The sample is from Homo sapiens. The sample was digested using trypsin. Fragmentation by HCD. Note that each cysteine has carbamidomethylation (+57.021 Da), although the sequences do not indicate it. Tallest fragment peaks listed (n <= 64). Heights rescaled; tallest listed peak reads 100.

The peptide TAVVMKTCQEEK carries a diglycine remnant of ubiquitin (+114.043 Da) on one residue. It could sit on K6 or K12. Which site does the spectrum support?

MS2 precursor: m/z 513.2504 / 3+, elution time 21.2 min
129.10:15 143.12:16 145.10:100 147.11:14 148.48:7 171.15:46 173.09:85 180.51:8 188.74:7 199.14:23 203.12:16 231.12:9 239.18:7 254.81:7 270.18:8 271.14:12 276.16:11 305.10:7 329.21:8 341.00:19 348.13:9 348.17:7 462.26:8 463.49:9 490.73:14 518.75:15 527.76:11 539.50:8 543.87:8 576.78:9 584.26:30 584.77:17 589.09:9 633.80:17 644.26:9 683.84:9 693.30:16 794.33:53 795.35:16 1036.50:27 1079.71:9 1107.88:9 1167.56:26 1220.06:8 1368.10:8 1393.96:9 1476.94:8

The site is K6, and the peptide is written TAVVMK(+114.04)TCQEEK. Localization to K6 is in line with y1 at 147.11, y5 at 693.30 and y6 at 794.33; localization to K12 is not.

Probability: 99%
Assignments:
y1-H2O 129.10
a2 145.10
y1 147.11
VV-CO internal 171.15
b2 173.09
VV internal 199.14
VM-CO internal 203.12
VM internal 231.12
AVV internal 270.18
y2 276.16
y7^2+ 518.75
y8^2+ 584.26
y8^2+ iso1 584.77
y9^2+ 633.80
y5 693.30
y6 794.33
y7 1036.50
y8 1167.56